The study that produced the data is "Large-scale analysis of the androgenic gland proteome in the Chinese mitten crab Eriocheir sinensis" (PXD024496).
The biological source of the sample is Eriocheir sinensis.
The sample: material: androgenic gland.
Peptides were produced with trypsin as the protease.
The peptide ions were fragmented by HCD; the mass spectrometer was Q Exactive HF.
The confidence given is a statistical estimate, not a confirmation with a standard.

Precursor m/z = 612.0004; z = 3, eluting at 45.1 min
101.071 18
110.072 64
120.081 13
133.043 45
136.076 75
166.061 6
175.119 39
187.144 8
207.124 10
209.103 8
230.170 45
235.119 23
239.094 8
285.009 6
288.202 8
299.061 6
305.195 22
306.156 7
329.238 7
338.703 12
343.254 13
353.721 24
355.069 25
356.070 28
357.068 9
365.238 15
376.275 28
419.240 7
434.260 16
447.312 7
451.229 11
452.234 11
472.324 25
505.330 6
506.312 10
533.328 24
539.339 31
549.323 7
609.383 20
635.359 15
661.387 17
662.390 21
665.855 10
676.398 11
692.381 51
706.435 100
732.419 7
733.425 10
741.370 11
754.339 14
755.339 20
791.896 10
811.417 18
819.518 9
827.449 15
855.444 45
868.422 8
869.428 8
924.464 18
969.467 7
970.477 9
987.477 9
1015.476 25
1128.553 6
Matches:
  (tmt)-IYEGYC(cam)LPHAILR (99%)
Monoisotopic mass: 1832.9810 Da; Mass error: -0.9 ppm; Explained intensity: 58%; From protein: Skeletal muscle actin 1 (ActSK1, A0A0B5J9E4); Protein positions: 166-178; Precursor neutral mass: 1832.979 Da; Order taken from the database: Y2-E3, A10-I11
Explained peaks: 175.119 (y(1)), 288.202 (y(2)), 472.324 (y(4)), 609.383 (y(5)), 305.195 (y(5)++), 706.435 (y(6)), 353.721 (y(6)++), 819.518 (y(7)), 343.254 (b(1)), 635.359 (b(3)), 692.381 (b(4)), 855.444 (b(5)), 1015.476 (b(6)), 1128.553 (b(7)), 827.449 (a(5)), 987.477 (a(6)), 207.124 (int PH-CO), 209.103 (int HA), 235.119 (int PH), 306.156 (int PHA), 419.240 (int LPHA), 110.072 (imm(H)), 133.043 (imm(C(cam))), 136.076 (imm(Y)), 230.170 (tag ion)